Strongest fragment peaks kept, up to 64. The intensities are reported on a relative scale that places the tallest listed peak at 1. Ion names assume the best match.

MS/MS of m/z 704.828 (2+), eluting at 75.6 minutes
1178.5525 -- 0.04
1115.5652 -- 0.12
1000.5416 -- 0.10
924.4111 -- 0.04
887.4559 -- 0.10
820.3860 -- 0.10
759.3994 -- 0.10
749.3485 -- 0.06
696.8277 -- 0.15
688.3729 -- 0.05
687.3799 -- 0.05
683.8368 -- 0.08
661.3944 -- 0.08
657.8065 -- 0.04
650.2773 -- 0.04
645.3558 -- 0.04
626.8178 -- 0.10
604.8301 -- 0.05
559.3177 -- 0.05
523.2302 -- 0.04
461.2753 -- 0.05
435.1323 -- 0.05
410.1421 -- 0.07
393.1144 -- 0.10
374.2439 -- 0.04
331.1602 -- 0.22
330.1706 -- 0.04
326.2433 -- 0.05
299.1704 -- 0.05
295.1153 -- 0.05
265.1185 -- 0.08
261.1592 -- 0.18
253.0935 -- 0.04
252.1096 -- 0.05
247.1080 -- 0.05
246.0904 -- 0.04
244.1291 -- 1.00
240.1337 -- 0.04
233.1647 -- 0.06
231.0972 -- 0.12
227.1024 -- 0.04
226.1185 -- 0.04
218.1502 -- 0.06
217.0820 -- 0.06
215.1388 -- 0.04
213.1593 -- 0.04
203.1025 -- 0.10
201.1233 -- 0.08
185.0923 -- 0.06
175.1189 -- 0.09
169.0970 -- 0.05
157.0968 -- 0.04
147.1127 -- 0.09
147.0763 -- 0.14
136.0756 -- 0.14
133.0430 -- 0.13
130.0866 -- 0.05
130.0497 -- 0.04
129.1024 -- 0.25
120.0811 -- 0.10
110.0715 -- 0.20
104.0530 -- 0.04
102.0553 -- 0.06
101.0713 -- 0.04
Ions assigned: y1 +K (147.1127), y5 (650.2773), y6 +V (749.3485), y7 +A (820.3860), y10 +MNL (1178.5525), b2 +TE (231.0972), y1-H2O (129.1024), y1-NH3 (130.0866), y2-NH3 (244.1291), a2 (203.1025), NLA internal (299.1704), immonium E (102.0553), immonium M (104.0530)
Proposed peptide: TEMNLAVEMENK - high
Mods: none; Calculated monoisotopic mass: 1407.6374 Da; Explained intensity: 35%; Bond coverage: 5 of 11; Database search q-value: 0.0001; Protein: Uncharacterized protein (NEMVEDRAFT_v1g233881, A7RFJ9); Residues: 597-608; Taxon: Nematostella vectensis; Measured neutral mass: 1407.641 Da

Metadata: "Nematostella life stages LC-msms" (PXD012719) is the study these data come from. The sample was taken from Nematostella vectensis. Protein cleavage by trypsin. Precursors were fragmented using HCD; instrument: Q Exactive.